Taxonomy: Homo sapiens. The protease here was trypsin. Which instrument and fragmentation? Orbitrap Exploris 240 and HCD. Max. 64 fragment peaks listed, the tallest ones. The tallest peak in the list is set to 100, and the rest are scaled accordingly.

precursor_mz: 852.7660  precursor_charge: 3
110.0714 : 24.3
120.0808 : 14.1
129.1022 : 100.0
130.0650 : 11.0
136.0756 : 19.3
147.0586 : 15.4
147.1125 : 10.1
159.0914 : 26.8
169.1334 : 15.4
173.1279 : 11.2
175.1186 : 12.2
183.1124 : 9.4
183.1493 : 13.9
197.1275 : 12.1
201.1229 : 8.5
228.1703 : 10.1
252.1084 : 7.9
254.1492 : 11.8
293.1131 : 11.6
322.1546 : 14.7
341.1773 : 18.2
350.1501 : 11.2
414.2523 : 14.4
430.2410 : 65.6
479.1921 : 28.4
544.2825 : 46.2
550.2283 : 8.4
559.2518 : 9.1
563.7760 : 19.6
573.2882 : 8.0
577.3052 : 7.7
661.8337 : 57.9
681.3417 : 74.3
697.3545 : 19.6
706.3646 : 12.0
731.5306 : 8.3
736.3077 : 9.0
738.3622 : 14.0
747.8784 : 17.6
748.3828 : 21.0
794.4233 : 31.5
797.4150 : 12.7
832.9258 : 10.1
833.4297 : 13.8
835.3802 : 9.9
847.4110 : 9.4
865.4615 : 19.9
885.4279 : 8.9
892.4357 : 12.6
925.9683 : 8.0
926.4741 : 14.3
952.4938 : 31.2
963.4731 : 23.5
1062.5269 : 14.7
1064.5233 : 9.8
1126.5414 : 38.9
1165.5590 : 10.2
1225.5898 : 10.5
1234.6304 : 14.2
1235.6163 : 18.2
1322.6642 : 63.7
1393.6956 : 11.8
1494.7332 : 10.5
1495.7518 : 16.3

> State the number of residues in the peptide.
The peptide has 22 residues.

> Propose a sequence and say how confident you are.
KVWYEWAVTAPVC[+71.0371]SAIHNPTGR (highly likely, 90%)

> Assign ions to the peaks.
110.0714  imm H
136.0756  imm Y
159.0914  imm W
169.1334  int. PV-CO
173.1279  int. VT-CO
175.1186  y1
183.1124  int. VT-H2O
197.1275  int. PV
201.1229  int. VT
228.1703  b2
252.1084  int. HN
293.1131  int. YE
322.1546  int. WY-CO
341.1773  y6 2+
350.1501  int. WY
414.2523  b3
430.2410  y4
479.1921  int. WYE
544.2825  y5
550.2283  int. YEWA
563.7760  y10 2+
573.2882  b9-H2O 2+
577.3052  b4
661.8337  y12 2+
681.3417  y6
697.3545  y13 2+
706.3646  b5
747.8784  y14 2+
748.3828  y14 2+ isotope
794.4233  y7
797.4150  y15 2+
832.9258  y16 2+
833.4297  y16 2+ isotope
865.4615  y8
892.4357  b6
925.9683  y17 2+
926.4741  y17 2+ isotope
952.4938  y9
963.4731  b7
1062.5269  b8
1126.5414  y10
1234.6304  b10
1322.6642  y12
1393.6956  y13
1494.7332  y14

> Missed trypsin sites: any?
Missed after K1; count 1.

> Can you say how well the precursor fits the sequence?
Theoretical m/z 852.7654; mass error +0.7 ppm.

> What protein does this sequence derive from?
Protein arginine N-methyltransferase 5 (PRMT5, O14744), residues 610 to 631.